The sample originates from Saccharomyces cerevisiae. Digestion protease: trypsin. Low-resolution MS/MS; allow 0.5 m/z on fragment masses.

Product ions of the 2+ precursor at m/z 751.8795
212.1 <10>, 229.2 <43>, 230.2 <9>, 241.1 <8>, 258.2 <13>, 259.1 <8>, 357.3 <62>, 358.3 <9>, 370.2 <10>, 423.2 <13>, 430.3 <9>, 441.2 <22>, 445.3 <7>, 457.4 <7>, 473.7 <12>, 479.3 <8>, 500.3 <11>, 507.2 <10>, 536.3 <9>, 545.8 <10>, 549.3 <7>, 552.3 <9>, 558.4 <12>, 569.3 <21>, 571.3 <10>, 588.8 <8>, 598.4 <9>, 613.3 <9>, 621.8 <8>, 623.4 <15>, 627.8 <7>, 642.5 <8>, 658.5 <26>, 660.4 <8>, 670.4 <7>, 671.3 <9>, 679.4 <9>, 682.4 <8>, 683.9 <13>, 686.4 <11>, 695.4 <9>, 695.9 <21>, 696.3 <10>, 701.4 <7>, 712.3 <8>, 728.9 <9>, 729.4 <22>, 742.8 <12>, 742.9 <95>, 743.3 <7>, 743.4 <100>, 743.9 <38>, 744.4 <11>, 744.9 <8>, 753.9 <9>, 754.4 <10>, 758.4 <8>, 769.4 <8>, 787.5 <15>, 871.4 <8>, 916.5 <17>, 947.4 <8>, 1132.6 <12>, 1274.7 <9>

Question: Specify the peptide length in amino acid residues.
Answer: 13 residues.

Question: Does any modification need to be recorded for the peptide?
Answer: No, there is none to report.

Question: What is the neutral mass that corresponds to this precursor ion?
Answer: From (m/z − 1.00728) × 2 we get 1501.744 Da.

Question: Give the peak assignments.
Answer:
m/z 229.2: y2
m/z 357.3: y3
m/z 658.5: y6
m/z 787.5: y7
m/z 916.5: y8
m/z 1132.6: y10
m/z 623.4: y11 2+
m/z 258.2: b2
m/z 1274.7: b11
m/z 686.4: b12 2+
m/z 212.1: y2-NH3
m/z 241.1: b2-NH3
m/z 441.2: b4-NH3
m/z 569.3: b5-H2O
m/z 430.3: a4
m/z 742.9: precursor-H2O 2+
m/z 358.3: y3 isotope

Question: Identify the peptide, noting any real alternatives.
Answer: QEISEEETTVKPL (confidence 99%)